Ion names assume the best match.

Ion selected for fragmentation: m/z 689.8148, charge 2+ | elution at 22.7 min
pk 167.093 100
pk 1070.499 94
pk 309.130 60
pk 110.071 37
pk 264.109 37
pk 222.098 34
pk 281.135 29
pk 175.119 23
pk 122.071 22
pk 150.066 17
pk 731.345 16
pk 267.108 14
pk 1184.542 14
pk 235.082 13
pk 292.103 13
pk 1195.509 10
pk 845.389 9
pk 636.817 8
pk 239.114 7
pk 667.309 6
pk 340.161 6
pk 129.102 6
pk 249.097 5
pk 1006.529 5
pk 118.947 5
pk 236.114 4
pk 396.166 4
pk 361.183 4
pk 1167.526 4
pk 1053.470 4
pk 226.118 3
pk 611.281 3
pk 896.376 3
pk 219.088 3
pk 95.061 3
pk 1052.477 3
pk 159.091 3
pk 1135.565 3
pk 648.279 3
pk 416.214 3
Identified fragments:
mz,ion
175.12,y1
361.18,y3
731.35,y6
845.39,y7
1070.50,y9
1184.54,y10
309.13,b2
648.28,b5
1053.47,y9-NH3
1167.53,y10-NH3
292.10,b2-NH3
167.09,a1
281.14,a2
226.12,internal-PQ
340.16,internal-NPQ
110.07,Imm-H
159.09,Imm-W
Candidate: H(+57.02)NPQNPSWADR (0.65) or (+57.02)-HNPQNPSWADR (0.20)
Protein: Transketolase 1 (tktA, P27302); Species: Escherichia coli; Precursor neutral mass: 1377.615 Da

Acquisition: The origin of the sample is Escherichia coli. The digesting enzyme was trypsin. Peptides were fragmented with HCD and the spectra were recorded on Q Exactive.